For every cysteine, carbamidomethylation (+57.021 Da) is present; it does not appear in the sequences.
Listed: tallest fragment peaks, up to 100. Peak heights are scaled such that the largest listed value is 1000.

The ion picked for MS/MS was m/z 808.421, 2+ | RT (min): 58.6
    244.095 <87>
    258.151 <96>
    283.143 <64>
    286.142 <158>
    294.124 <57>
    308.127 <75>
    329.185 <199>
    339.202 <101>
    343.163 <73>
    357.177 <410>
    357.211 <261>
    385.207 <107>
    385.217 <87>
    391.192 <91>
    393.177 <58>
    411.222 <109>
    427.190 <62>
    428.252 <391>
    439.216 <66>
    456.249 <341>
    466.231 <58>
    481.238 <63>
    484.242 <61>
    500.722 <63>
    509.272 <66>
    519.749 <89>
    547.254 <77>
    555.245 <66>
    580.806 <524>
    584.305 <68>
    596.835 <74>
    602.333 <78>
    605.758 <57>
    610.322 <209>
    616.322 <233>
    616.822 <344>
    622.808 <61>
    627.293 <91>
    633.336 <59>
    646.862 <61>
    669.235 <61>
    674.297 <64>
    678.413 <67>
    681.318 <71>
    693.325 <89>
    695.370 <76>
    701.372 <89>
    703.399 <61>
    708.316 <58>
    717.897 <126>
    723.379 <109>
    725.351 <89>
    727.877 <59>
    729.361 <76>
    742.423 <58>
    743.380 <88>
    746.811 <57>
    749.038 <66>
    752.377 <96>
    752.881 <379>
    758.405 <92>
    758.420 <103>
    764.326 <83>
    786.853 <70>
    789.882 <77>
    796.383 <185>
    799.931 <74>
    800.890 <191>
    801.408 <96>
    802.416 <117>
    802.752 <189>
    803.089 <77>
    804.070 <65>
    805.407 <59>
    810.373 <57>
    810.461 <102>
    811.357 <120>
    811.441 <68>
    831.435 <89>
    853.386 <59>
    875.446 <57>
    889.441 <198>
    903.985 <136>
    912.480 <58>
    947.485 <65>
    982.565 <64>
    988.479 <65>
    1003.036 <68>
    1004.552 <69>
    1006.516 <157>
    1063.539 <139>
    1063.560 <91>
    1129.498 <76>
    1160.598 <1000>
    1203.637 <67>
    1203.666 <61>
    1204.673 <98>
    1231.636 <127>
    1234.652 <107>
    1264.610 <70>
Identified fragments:
509.272,y5
725.351,y7
796.383,y8
1063.539,y11
1160.598,y12
580.806,y12^2+
1231.636,y13
616.322,y13^2+
701.372,y15^2+
385.207,b4
456.249,b5
610.322,b7
1006.516,b11
708.316,y7-17
439.216,b5-17
428.252,a5
286.142,internal N[Deamidated]GI
339.202,internal GIAP
357.177,internal N[Deamidated]GIA
616.822,y13^2+ isotope
Peptide candidates:
1. VN[Deamidated]GIAPGPIADTAGFSK (fairly high)
Theoretical neutral mass: 1614.8253 Da
Share of listed intensity explained: 40%
Cleavages seen: 9 of 16
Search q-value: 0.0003
Neutral mass: 1614.827 Da

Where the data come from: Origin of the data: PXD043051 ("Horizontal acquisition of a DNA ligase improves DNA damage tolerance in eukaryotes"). Origin (species): Adineta vaga. Protease used: trypsin. Mass spectrometer used: timsTOF Pro.